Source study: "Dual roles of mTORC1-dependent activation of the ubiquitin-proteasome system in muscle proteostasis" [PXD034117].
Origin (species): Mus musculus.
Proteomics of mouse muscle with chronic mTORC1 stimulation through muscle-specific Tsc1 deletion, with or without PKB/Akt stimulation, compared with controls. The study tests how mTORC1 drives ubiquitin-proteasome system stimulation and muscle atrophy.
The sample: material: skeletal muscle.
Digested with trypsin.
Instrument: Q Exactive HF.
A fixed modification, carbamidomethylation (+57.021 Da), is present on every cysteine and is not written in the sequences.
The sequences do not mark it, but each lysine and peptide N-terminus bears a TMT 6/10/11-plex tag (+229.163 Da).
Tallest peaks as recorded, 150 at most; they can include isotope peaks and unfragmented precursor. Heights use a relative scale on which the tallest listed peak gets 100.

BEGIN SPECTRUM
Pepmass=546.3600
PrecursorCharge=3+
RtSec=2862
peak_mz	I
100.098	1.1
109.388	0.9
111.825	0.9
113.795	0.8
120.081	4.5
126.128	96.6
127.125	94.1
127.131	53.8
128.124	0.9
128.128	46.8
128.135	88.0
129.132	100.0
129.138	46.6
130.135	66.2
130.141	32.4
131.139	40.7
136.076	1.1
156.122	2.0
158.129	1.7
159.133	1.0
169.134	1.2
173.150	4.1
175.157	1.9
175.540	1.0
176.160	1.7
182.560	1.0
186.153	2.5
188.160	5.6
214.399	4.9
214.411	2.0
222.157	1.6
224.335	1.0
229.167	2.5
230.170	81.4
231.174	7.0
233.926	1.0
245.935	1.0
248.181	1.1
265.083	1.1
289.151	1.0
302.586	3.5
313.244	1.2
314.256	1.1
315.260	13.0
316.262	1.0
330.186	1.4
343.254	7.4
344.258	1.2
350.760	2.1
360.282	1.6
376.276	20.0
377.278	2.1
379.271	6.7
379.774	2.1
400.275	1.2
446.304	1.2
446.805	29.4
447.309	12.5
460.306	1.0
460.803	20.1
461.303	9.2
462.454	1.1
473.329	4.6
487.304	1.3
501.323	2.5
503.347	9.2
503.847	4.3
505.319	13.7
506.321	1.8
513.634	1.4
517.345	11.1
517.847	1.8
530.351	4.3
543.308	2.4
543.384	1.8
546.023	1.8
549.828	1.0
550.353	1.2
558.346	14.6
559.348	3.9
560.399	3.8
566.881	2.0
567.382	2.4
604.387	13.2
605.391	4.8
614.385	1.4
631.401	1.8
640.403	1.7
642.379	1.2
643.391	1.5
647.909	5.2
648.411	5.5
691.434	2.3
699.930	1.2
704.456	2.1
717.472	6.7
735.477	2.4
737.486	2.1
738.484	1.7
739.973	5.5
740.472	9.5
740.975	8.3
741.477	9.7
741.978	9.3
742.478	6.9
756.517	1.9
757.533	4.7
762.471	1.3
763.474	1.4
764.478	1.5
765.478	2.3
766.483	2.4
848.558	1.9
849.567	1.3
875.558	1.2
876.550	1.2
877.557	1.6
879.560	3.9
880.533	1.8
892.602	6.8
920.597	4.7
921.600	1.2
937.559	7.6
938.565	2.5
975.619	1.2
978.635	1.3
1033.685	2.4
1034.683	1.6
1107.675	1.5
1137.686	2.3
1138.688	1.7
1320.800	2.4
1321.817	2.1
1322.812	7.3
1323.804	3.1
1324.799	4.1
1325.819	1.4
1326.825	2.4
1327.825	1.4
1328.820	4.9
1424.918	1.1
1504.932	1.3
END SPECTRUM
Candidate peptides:
1. IKGYIVEK, 99%
Chemical formula: C69[13C]12H136N13[15N]3O18
Error: +3.0 ppm
Explained intensity: 77%
From protein: Titin (Ttn, A2ASS6)
Residues: 15408-15415
Observed mass: 1636.058 Da
Order taken from the database: none
Identified fragments:
126.128,reporter
127.125,reporter
127.131,reporter
128.124,reporter
128.128,reporter
128.135,reporter
129.132,reporter
129.138,reporter
130.135,reporter
130.141,reporter
131.139,reporter
136.076,Y immonium
230.170,tag ion
231.174,tag ion 13C
315.260,a1
316.262,a1 13C
343.254,b1
344.258,b1 13C
350.760,b2(2+)
376.276,y1
377.278,y1 13C
379.271,b3(2+)
379.774,b3(2+) 13C
460.803,b4(2+)
461.303,b4(2+) 13C
487.304,y2-H2O
505.319,y2
506.321,y2 13C
517.345,b5(2+)
517.847,b5(2+) 13C
566.881,b6(2+)
567.382,b6(2+) 13C
604.387,y3
605.391,y3 13C
631.401,b7(2+)
647.909,y7(2+)
648.411,y7(2+) 13C
691.434,KGYI internal
717.472,y4
757.533,b3
880.533,y5
892.602,a4
920.597,b4
921.600,b4 13C
937.559,y6
938.565,y6 13C
1033.685,b5
1034.683,b5 13C